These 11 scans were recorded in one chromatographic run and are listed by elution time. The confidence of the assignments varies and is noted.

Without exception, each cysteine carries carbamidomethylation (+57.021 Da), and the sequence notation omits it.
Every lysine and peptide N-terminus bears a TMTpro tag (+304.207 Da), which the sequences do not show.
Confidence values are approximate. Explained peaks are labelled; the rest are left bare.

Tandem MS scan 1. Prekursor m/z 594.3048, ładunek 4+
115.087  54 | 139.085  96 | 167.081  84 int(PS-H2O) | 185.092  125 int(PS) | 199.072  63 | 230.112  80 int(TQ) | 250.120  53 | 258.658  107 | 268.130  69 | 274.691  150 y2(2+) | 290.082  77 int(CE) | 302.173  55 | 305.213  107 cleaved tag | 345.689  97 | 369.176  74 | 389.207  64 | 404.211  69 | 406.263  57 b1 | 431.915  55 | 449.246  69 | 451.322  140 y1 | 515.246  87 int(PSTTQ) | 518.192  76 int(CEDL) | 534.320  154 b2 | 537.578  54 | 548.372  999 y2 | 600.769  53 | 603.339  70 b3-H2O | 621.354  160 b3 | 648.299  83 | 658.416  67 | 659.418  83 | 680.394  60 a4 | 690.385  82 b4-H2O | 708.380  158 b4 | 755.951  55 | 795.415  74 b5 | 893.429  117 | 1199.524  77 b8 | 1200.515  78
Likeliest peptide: TQSSSCEDLPSTTQPK - 99%

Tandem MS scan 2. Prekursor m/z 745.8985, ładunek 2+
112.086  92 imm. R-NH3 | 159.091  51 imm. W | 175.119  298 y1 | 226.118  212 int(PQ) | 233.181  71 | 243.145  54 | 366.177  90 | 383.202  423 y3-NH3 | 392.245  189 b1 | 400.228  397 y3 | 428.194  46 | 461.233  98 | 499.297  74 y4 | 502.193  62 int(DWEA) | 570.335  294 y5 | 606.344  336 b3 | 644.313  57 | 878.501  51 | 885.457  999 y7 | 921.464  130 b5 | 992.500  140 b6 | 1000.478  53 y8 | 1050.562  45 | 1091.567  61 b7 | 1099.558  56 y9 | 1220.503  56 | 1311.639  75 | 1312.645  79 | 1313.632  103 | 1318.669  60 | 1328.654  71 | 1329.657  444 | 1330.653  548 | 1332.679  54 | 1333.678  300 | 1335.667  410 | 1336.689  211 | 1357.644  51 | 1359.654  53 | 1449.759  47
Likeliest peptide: SVDWEAVPQR - 99%

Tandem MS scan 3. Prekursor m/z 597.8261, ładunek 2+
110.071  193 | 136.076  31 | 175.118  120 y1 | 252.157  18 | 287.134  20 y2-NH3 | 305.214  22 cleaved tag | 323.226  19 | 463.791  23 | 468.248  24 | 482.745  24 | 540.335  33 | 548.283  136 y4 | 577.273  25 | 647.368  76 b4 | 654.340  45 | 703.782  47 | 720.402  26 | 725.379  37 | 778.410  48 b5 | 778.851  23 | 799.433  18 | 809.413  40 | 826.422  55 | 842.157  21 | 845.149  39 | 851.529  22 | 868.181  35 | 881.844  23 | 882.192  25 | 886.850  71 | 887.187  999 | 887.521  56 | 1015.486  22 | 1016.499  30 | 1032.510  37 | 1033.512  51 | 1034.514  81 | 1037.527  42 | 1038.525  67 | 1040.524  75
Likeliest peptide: GVADMLER - 90%

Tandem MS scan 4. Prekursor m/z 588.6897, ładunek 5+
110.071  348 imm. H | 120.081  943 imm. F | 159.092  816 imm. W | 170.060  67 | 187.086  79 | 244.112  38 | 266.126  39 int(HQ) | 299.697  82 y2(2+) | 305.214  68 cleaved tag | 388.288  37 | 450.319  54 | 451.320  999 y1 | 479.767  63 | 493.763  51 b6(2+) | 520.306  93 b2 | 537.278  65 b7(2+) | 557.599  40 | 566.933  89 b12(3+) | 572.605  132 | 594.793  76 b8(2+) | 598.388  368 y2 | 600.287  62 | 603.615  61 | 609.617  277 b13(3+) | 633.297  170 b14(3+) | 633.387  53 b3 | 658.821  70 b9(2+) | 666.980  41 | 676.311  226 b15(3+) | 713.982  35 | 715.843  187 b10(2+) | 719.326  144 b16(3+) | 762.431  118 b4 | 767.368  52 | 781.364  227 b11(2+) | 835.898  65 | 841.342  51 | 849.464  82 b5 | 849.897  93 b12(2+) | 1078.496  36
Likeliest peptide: SQLESHSDQNMHQAEEWFK - 99%

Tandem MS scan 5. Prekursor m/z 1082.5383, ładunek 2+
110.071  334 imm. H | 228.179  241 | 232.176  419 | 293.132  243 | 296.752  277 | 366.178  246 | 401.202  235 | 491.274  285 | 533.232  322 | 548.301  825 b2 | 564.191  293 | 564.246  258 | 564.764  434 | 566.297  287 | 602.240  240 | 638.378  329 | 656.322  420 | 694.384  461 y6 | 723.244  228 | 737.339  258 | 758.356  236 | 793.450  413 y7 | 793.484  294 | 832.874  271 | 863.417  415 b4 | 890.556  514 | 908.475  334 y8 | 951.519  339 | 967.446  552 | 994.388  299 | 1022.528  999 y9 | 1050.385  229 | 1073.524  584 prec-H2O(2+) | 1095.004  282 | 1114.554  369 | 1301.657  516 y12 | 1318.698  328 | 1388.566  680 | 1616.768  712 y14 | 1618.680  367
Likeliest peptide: QDWEHAANDVSFATIR - 90%

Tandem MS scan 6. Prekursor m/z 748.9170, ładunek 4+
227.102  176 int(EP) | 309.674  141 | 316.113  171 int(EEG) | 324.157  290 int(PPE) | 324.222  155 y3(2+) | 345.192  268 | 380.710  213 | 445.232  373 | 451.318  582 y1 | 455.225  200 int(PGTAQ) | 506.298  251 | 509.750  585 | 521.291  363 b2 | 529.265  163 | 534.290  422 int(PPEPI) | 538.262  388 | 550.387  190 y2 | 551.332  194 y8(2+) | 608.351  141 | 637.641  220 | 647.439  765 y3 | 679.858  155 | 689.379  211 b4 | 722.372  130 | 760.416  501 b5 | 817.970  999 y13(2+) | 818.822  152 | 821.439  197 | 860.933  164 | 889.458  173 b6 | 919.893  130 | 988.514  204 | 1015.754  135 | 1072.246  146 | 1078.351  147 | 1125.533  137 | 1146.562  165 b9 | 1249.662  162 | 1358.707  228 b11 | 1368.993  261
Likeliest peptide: SEPAAEEGALVPPEPIPGTAQPVK - 90%

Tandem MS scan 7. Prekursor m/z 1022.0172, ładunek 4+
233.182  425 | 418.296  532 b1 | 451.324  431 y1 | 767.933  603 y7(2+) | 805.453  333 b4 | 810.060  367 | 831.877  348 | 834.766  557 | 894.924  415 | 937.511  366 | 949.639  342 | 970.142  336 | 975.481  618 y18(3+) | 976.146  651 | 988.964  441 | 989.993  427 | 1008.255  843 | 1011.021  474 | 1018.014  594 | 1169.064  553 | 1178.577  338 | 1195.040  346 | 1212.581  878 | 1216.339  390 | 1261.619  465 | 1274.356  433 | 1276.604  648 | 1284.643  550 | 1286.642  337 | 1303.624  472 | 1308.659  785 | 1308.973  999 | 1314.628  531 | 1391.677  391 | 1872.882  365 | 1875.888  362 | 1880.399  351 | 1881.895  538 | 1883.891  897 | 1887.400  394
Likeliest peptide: LMQQLQDLEECREELDTDEYEETKK - 60%; else something else - 40%

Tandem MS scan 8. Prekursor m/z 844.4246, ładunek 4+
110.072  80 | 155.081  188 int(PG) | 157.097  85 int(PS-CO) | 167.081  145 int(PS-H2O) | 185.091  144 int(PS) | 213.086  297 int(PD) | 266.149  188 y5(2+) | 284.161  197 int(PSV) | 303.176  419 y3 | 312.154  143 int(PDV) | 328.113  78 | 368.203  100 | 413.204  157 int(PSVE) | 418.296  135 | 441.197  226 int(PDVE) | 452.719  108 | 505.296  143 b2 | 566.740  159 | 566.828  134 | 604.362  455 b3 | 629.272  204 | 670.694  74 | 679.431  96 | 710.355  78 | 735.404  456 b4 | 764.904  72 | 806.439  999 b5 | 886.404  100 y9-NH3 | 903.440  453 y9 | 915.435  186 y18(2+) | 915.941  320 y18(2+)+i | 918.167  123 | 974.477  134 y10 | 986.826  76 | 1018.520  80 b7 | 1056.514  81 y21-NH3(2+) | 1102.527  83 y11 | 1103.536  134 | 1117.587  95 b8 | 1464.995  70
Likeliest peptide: AEVMAPDVEVSLPSVETDVQAPGSMLDGAR - 90%

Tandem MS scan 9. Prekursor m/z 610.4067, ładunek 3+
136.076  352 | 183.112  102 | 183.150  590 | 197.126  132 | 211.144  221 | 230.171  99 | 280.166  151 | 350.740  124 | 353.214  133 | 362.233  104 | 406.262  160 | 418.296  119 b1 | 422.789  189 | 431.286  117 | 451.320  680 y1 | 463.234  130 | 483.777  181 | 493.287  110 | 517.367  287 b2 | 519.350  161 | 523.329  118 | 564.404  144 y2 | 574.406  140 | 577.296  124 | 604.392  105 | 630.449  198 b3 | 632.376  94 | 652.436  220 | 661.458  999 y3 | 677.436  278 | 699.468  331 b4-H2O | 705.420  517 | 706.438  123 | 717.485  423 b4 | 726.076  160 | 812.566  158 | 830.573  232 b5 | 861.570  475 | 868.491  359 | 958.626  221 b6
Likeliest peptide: LVLSLQPIPLK - 99%

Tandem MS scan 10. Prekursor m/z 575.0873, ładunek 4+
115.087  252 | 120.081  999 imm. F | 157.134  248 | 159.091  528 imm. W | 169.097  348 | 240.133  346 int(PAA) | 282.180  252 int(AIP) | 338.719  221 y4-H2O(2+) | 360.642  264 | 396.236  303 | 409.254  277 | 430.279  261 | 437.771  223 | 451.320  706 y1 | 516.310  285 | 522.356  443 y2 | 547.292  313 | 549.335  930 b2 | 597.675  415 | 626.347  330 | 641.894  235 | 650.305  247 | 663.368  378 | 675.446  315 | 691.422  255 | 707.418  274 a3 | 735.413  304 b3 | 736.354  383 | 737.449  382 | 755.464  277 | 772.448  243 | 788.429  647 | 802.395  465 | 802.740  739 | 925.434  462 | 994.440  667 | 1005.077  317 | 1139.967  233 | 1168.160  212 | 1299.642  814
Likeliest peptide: MLWFQGAIPAAIATAK - 90%

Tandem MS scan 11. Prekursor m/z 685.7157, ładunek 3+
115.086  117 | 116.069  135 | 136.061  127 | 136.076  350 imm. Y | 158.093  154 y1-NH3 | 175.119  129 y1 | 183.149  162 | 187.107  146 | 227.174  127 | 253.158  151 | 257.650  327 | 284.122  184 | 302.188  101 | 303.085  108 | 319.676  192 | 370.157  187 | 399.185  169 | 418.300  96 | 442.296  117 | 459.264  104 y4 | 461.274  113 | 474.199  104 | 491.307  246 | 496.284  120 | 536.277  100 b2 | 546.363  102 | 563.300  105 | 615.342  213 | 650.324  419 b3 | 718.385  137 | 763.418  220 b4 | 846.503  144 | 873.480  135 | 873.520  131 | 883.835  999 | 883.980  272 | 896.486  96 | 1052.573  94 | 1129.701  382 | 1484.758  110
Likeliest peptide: ACNIYPLSFLLNLGR - 90%

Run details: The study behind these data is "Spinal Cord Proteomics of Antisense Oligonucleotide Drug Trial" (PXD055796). Organism(s): Homo sapiens. The digestion used trypsin. Instrument used: Orbitrap Astral. Fragmentation used: HCD.